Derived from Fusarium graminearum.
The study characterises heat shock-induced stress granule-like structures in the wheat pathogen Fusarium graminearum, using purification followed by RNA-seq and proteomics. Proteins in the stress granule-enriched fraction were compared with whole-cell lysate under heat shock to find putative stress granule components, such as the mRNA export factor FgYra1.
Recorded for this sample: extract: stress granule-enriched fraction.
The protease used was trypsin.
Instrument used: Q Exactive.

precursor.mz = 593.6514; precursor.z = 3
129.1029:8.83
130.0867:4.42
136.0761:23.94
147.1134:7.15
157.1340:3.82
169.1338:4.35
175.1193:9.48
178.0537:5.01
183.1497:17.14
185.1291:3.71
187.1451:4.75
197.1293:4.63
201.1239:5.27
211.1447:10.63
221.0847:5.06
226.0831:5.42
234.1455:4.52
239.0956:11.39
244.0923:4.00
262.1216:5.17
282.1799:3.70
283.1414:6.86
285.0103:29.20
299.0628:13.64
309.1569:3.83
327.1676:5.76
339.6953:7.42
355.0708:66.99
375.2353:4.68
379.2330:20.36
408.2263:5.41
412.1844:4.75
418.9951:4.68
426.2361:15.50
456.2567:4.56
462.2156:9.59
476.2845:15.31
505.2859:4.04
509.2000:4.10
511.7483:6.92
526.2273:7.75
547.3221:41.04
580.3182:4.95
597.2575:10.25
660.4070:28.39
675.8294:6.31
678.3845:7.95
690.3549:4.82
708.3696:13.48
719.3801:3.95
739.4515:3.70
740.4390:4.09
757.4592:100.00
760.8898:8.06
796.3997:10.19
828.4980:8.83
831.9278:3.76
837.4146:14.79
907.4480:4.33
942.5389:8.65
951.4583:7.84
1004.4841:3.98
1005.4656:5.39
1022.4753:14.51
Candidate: VPAGTPGQENAPLATSIR (0.99)
PTMs: none
Elemental formula: C76H127N23O26
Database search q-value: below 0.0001
Source protein: FAR1 domain-containing protein (FUG_LOCUS416532, A0A4V6J905)
Location: 112-129
Protein's organism: Gibberella zeae
Measured neutral mass: 1777.932 Da
Fragment matches: [(757.4592, "y7"), (547.3221, "y5"), (660.4070, "y6"), (379.2330, "y7++"), (183.1497, "int. PL-CO"), (426.2361, "b5"), (476.2845, "y4"), (837.4146, "b9"), (708.3696, "b8"), (211.1447, "int. PL"), (175.1193, "y1"), (828.4980, "y8"), (942.5389, "y9"), (951.4583, "b10"), (526.2273, "int. PGQEN"), (283.1414, "int. PGQ"), (327.1676, "int. PAGT"), (226.0831, "int. EN-H2O"), (408.2263, "b5-H2O"), (1005.4656, "b11-NH3"), (201.1239, "int. SI"), (690.3549, "b8-H2O"), (412.1844, "int. PGQE"), (375.2353, "y3"), (197.1293, "b2"), (169.1338, "a2"), (740.4390, "y7-NH3"), (244.0923, "int. EN"), (1004.4841, "b11-H2O"), (157.1340, "int. LA-CO"), (831.9278, "y17-NH3++"), (185.1291, "int. LA"), (282.1799, "int. APL"), (739.4515, "y7-H2O")]